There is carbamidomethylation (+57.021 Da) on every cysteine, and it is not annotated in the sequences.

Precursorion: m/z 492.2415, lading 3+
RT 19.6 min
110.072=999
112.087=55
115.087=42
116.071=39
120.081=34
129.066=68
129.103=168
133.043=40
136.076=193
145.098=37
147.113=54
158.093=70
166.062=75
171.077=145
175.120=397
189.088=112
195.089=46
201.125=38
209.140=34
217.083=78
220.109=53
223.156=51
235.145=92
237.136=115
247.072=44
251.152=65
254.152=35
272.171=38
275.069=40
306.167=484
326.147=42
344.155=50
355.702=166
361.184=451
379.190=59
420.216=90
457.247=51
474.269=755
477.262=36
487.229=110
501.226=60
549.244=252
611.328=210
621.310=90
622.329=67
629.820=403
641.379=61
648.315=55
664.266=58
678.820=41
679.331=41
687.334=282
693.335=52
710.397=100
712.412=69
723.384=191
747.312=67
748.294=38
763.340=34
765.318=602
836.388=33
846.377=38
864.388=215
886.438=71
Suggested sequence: TDGGRYDVHLGER (near certain)
Elemental formula: C61H95N21O22
Share of listed intensity explained: 75%
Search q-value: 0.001
Neutral mass: 1473.703 Da
Peaks accounted for: 110.072 [H immonium], 112.087 [R-17 immonium], 136.076 [Y immonium], 158.093 [y1-17], 175.120 [y1], 189.088 [a2], 209.140 [internal VH-28], 217.083 [b2], 223.156 [internal HL-28], 237.136 [internal VH], 251.152 [internal HL], 306.167 [y5^2], 344.155 [y3-17], 355.702 [y6^2], 361.184 [y3], 420.216 [y11^3], 457.247 [y4-17], 474.269 [y4], 487.229 [b5], 501.226 [b9^2], 611.328 [y5], 621.310 [y11-17^2], 629.820 [y11^2], 678.820 [y12-17^2], 687.334 [y12^2], 710.397 [y6], 747.312 [b7-18], 748.294 [b7-17], 765.318 [b7], 836.388 [a8], 846.377 [b8-18], 864.388 [b8]

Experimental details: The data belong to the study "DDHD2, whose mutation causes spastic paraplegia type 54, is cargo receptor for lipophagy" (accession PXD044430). Organism(s): Homo sapiens. Conditions of this sample: strain: 293T; material: cell lysate; genotype: FLAG-DDHD2 overexpression; treatment: oleic acid; extract: anti-FLAG immunoprecipitation. Protease used: trypsin. The instrument was Orbitrap Fusion Lumos, and the fragmentation method was HCD.